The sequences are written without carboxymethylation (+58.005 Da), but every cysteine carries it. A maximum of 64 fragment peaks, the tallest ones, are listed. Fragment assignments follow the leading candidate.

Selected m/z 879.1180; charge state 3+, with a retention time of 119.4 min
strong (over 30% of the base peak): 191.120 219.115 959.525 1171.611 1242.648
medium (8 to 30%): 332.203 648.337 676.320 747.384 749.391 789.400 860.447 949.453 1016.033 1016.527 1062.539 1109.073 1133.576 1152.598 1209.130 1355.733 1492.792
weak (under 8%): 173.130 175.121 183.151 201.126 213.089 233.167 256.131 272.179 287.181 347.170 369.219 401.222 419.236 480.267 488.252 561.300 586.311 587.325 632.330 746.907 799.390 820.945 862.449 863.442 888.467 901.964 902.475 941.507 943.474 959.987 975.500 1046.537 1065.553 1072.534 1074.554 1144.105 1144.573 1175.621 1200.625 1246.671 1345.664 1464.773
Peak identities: 175.121 -> y1, 347.170 -> y3, 561.300 -> y5, 648.337 -> y6, 749.391 -> y7, 959.525 -> y9, 480.267 -> y9 2+, 1074.554 -> y10, 1171.611 -> y11, 586.311 -> y11 2+, 1242.648 -> y12, 1355.733 -> y13, 1492.792 -> y14, 746.907 -> y14 2+, 901.964 -> y16 2+, 1016.033 -> y18 2+, 1065.553 -> y19 2+, 1109.073 -> y20 2+, 1152.598 -> y21 2+, 1209.130 -> y22 2+, 219.115 -> b2, 332.203 -> b3, 419.236 -> b4, 1464.773 -> b13, 941.507 -> y9-H2O, 1200.625 -> y22-NH3 2+, 401.222 -> b4-H2O, 488.252 -> b5-H2O, 587.325 -> b6-H2O, 191.120 -> a2, 173.130 -> IS-CO internal, 201.126 -> IS internal, 213.089 -> PD internal, 1016.527 -> y18 2+ isotope
Sequences that fit:
* AFISSVLDYFHLAPDPLTSTLGDR: confident, 99%
Precursor mass error: -0.3 ppm
Explained intensity: 74%
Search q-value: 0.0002
Precursor neutral mass: 2634.332 Da

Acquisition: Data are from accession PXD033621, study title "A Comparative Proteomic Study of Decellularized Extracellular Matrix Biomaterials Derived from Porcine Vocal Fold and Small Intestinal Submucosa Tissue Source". The sample was obtained from Sus scrofa. The sample: material: small intestinal submucosa; treatment: decellularized (commercial). Digestion enzyme: trypsin. Data acquired on Orbitrap Fusion.